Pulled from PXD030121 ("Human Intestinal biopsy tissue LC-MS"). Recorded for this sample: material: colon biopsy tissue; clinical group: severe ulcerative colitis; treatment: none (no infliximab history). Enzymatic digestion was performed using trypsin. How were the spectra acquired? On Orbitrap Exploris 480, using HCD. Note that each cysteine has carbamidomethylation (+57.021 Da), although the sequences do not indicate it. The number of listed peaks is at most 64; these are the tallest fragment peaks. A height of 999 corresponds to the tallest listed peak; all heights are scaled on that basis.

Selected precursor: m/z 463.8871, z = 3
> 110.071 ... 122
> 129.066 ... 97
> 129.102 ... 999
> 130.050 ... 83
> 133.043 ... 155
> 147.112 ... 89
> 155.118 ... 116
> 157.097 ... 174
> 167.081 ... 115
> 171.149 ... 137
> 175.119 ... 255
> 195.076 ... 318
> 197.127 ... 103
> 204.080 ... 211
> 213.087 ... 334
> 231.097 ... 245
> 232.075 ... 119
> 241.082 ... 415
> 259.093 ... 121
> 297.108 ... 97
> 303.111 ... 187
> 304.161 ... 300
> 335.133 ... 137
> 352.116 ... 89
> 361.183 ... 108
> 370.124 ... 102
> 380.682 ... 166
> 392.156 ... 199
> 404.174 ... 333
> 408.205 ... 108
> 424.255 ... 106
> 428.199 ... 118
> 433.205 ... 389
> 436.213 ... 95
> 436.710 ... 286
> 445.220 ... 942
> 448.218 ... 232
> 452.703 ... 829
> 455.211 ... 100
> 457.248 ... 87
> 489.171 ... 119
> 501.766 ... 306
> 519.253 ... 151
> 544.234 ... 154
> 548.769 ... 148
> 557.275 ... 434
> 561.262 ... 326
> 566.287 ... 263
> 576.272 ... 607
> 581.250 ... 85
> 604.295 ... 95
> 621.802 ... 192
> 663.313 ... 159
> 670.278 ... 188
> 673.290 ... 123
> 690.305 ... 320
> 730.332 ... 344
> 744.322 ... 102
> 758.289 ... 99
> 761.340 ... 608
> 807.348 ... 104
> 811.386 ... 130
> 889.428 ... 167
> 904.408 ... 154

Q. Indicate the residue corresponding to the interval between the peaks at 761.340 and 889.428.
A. The two peaks differ by 128.088; this matches lysine (K), residue mass 128.095.

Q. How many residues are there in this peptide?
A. The peptide has 11 residues.

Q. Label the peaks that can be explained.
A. y7++ = 445.220; y6 = 761.340; y9-H2O++ = 557.275; b2-H2O = 241.082; y3 = 433.205; y4 = 561.262; y5 = 690.305; y8++ = 501.766; y2 = 304.161; y7-NH3++ = 436.710; y9++ = 566.287; y1 = 175.119; a2 = 231.097; y10-H2O++ = 621.802; y7 = 889.428; y4-NH3 = 544.234; b7-H2O = 811.386; b2 = 259.093; b3-H2O = 370.124; y6-NH3 = 744.322; y7-H2O++ = 436.213

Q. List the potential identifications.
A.
  EEEIKAEQEER (high, 99%)

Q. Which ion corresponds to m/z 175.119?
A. m/z 175.119 is identified as y1, representing the last residue (R), charge 1+.

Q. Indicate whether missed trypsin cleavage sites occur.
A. The count is 1, after K5.